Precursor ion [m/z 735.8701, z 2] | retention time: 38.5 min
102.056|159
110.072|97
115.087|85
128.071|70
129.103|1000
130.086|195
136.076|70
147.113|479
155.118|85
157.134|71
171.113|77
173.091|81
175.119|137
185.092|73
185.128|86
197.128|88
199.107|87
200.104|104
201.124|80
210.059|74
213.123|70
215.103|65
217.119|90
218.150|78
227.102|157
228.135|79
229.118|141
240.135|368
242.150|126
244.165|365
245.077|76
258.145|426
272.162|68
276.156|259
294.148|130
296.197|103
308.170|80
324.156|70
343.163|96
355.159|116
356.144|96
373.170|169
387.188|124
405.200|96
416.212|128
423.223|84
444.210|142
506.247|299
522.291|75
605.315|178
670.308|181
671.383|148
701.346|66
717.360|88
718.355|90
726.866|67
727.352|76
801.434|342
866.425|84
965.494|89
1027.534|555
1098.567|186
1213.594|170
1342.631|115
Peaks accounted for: 147.113 [y1 +K]; 276.156 [y2 +E]; 405.200 [y3 +E]; 506.247 [y4 +T]; 605.315 [y5 +V]; 801.434 [y7 +PV]; 1027.534 [y9 +PE]; 1098.567 [y10 +A]; 1213.594 [y11 +D]; 1342.631 [y12 +E]; 258.145 [b2 +KE]; 373.170 [b3 +D]; 444.210 [b4 +A]; 670.308 [b6 +PE]; 866.425 [b8 +PV]; 965.494 [b9 +V]; 129.103 [y1-18]; 130.086 [y1-17]; 387.188 [y3-18]; 240.135 [b2-18]; 355.159 [b3-18]; 356.144 [b3-17]; 416.212 [a4]; 726.866 [precursor-18^2+]; 727.352 [precursor-17^2+]; 197.128 [internal PV]; 199.107 [internal PE-28]; 201.124 [internal VT]; 227.102 [internal PE]; 245.077 [internal ED]; 296.197 [internal PVV]; 324.156 [internal PEP]; 423.223 [internal PEPV]; 522.291 [internal PEPVV]; 102.056 [E immonium]
Match: KEDAPEPVVTEEK
Assignment confidence: 99%
Modified residues: none
Elemental formula: C63H103N15O25
Mass error: +0.5 ppm
Bond coverage: 10 of 12
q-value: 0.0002
Protein match: AT hook Transcription Factor family (attf-2, O17406)
Position in protein: 113-125
Measured neutral mass: 1469.726 Da
Order taken from the database: P5-E6, P7-V8

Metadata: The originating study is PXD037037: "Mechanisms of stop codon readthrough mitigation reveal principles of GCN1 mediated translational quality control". The study's record names Caenorhabditis elegans and Homo sapiens. Digested with trypsin. Instrument = Q Exactive HF; fragmentation = HCD.